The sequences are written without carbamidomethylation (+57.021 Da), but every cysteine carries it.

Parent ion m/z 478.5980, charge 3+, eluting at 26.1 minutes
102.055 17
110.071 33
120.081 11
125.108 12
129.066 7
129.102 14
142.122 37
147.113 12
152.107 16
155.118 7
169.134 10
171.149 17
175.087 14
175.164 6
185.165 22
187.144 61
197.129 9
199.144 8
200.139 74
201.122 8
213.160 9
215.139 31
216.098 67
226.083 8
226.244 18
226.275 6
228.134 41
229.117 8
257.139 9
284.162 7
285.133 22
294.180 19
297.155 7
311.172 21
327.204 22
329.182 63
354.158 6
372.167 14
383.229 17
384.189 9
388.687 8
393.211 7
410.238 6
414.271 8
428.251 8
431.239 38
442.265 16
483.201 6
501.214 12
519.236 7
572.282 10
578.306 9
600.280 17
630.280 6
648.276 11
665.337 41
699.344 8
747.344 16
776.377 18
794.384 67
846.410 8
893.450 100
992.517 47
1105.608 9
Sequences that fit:
1. LTNLVVESFHFK (99%)
Mods: none; Chemical formula: C68H104N16O18; Backbone bonds with an ion: 10 of 11; Observed mass: 1432.772 Da; Residues the ladder does not order: L1-T2
Marked peaks:
147.113 → y1
294.180 → y2
431.239 → y3
578.306 → y4
665.337 → y5
794.384 → y6
893.450 → y7
992.517 → y8
1105.608 → y9
215.139 → b2
329.182 → b3
442.265 → b4
129.102 → y1-H2O
776.377 → y6-H2O
388.687 → y6-H2O^2+
197.129 → b2-H2O
311.172 → b3-H2O
187.144 → a2
414.271 → a4
171.149 → internal-VV-CO
185.165 → internal-LV-CO
199.144 → internal-VV
200.139 → internal-NL-CO
201.122 → internal-VE-CO
213.160 → internal-LV
216.098 → internal-TN
228.134 → internal-NL
229.117 → internal-VE
257.139 → internal-FH-CO
285.133 → internal-FH
327.204 → internal-NLV
354.158 → internal-SFH-H2O
372.167 → internal-SFH
428.251 → internal-TNLV
519.236 → internal-SFHF
102.055 → immonium E
110.071 → immonium H
120.081 → immonium F

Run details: The digestion used trypsin. Source instrument: Orbitrap Exploris 480.